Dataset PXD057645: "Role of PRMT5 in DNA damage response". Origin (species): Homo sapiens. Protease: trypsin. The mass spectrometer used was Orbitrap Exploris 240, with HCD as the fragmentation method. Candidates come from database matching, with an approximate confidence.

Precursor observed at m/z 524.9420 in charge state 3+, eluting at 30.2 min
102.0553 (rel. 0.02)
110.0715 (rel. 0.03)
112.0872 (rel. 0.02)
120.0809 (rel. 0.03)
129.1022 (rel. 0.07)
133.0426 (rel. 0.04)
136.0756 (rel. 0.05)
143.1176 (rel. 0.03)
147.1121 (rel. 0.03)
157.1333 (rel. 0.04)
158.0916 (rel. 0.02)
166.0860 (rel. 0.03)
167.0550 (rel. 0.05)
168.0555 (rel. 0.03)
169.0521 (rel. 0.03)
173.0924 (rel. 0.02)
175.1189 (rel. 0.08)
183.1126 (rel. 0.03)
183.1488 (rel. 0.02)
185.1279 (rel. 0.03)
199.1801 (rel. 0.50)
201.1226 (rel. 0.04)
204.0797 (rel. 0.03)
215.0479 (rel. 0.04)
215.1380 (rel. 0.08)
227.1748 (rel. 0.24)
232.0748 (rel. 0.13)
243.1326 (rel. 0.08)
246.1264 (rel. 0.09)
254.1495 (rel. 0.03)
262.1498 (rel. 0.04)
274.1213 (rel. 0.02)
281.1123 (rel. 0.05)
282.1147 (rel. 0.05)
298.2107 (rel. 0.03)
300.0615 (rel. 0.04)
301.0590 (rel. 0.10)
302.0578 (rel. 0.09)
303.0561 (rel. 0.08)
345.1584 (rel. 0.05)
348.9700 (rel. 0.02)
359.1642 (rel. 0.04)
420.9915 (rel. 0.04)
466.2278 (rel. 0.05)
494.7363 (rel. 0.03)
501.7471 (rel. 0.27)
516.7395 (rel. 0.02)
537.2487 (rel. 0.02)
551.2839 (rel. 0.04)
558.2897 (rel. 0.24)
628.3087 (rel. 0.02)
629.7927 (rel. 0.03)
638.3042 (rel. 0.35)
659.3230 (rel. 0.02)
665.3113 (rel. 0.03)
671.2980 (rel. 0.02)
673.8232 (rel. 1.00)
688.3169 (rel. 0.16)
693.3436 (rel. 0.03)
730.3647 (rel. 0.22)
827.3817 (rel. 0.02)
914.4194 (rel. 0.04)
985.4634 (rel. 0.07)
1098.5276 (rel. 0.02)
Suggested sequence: LLAC[+57.0215]IASRPGQC[+71.0371]GR
Estimated confidence: 0.70
Precursor neutral mass: 1571.804 Da
Interpreted peaks: {"y1": 175.12, "y6": 688.32, "y8 2+": 466.23, "y9 2+": 501.75, "y10 2+": 558.29, "y11 2+": 638.30, "y12 2+": 673.82, "y13 2+": 730.36, "b2": 227.17, "b3": 298.21, "y1-NH3": 158.09, "y8-NH3": 914.42, "y9-NH3": 985.46, "y11-NH3 2+": 629.79, "y12-NH3 2+": 665.31, "a2": 199.18, "internal-LA-CO": 157.13, "internal-LA": 185.13, "internal-AC[+57.0215]-CO": 204.08, "internal-AC[+57.0215]": 232.07, "internal-C[+57.0215]I-CO": 246.13, "internal-C[+57.0215]I": 274.12, "internal-LAC[+57.0215]": 345.16, "imm. R-NH3": 112.09, "imm. C(cam)": 133.04}